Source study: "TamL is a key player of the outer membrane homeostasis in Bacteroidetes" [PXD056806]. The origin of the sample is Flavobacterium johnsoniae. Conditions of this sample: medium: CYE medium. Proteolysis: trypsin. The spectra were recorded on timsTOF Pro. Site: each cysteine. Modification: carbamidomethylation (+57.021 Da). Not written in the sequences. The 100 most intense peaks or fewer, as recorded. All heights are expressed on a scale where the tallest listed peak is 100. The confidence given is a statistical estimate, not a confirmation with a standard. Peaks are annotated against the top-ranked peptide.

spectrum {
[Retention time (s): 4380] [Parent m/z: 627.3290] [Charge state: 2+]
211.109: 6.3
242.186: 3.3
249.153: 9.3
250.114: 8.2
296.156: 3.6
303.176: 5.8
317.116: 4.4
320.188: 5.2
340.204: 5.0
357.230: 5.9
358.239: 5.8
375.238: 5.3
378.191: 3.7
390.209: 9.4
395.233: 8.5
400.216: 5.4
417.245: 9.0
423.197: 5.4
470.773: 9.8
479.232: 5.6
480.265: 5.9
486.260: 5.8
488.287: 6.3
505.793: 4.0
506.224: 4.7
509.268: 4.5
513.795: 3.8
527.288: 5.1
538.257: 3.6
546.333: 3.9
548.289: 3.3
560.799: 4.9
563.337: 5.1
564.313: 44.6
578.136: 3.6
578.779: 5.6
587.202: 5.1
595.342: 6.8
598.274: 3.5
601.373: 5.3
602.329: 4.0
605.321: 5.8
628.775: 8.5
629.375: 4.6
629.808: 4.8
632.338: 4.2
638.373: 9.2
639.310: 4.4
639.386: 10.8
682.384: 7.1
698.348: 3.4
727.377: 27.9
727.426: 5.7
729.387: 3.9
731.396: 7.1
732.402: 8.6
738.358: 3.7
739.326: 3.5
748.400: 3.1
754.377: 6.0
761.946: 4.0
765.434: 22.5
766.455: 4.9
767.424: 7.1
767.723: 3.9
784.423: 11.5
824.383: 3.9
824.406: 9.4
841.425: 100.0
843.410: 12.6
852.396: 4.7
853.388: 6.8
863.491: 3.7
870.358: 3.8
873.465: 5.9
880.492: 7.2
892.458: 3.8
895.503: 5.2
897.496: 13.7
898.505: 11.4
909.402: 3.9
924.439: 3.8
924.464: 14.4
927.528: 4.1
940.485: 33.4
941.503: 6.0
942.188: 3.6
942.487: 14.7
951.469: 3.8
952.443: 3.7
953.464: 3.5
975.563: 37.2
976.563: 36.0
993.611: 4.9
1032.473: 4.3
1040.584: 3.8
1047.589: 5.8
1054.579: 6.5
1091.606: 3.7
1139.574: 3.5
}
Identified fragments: 417.245 y3, 564.313 y4, 727.377 y5, 841.425 y6, 940.485 y7, 527.288 b5, 400.216 y3-NH3, 296.156 b3-H2O, 395.233 b4-H2O, 509.268 b5-H2O
Peptide candidates:
#1 EAIVNYFLER (confident)
Elemental formula: C58H88N14O17 | Precursor error: -1.4 ppm | Bond coverage: 5 of 9 | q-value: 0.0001 | Neutral mass: 1252.643 Da | Order not fixed by the main ion series: E1-I3, L8-R10